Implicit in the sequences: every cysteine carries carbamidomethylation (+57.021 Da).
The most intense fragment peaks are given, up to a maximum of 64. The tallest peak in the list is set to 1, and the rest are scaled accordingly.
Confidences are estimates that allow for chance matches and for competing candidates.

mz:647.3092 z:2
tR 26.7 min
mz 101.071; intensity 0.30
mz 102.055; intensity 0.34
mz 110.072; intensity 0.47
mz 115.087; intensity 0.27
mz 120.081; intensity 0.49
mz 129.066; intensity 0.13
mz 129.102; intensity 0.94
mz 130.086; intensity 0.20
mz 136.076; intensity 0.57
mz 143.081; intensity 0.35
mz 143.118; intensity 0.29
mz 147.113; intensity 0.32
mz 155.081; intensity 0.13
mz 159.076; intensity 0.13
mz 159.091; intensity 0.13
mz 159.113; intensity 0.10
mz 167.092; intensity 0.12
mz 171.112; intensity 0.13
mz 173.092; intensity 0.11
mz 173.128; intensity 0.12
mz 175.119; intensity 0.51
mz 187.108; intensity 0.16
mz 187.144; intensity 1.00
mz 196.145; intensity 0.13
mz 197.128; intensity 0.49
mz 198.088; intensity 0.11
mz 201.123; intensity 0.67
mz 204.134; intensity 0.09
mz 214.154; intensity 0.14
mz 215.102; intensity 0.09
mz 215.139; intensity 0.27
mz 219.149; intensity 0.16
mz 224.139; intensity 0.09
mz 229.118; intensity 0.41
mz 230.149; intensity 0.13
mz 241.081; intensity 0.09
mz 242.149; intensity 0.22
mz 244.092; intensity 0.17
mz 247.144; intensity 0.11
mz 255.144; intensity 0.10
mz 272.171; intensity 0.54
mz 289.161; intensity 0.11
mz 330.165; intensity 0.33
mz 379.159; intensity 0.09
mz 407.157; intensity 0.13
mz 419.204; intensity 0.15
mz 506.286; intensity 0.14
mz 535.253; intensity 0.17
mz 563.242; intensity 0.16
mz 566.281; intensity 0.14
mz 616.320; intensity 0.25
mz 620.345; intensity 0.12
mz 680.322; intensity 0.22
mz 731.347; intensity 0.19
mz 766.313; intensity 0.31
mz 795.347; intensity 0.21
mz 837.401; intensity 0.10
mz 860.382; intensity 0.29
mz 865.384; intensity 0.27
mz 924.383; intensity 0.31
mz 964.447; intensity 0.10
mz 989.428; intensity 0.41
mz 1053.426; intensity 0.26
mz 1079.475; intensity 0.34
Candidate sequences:
1. TIDVVCTSENR	high, 99%
Modifications: only the fixed ones
Molecular formula: C51H88N16O21S
Calculated mass: 1292.6031 Da
Precursor mass error: +0.6 ppm
Intensity explained: 25%
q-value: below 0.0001
From protein: Ribosomal eL28/Mak16 domain-containing protein (PTTT1_LOCUS44588, A0A8J9SD54)
Protein's organism: Phaeodactylum tricornutum
Marked peaks: 102.055 (imm(E)), 175.119 (y1), 187.144 (a2), 197.128 (b2-H2O), 215.139 (b2), 289.161 (y2), 330.165 (b3), 766.313 (y6), 865.384 (y7), 964.447 (y8), 1079.475 (y9)

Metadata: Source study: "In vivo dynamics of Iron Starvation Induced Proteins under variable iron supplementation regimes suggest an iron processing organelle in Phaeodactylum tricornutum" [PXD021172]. Sample organism: Phaeodactylum tricornutum. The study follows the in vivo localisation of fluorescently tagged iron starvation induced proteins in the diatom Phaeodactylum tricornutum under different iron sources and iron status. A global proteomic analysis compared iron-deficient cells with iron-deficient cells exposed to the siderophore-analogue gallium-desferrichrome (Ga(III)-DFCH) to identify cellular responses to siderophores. Experimental condition: material: cells. Protein digestion was performed with trypsin. Instrument used: Q Exactive Plus.